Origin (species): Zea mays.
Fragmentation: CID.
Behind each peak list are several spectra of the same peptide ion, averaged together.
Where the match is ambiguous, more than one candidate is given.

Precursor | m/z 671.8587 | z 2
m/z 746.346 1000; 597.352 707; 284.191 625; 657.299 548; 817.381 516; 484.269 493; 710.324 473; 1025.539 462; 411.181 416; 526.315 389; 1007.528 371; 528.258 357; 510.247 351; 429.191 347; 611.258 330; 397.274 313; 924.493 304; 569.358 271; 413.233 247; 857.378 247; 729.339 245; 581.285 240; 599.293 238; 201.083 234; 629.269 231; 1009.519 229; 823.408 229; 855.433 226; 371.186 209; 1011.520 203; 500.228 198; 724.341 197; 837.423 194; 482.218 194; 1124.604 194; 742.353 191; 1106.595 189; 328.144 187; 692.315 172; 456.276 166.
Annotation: 746.346 y7+, 817.381 y8+ +A, 284.191 b3+ +GLL, 397.274 b4+ +I, 526.315 b5+ +E, 597.352 b6+ +A, 924.493 b9+ +PTE, 1025.539 b10+ +T, 1124.604 b11+ +V, 201.083 y2-H2O+, 1007.528 b10-H2O+, 1106.595 b11-H2O+, 569.358 a6+, 328.144 int PTE, 429.191 int PTET, 528.258 int PTETV, 657.299 int PTETVE
Peptide call: GLLIEAPTETVEA
Estimated confidence: 99%
PTMs: none
Explained intensity: 54%
Cleavages seen: 7 of 12
Order not fixed by the main ion series: G1-L3, P7-E9, E12-A13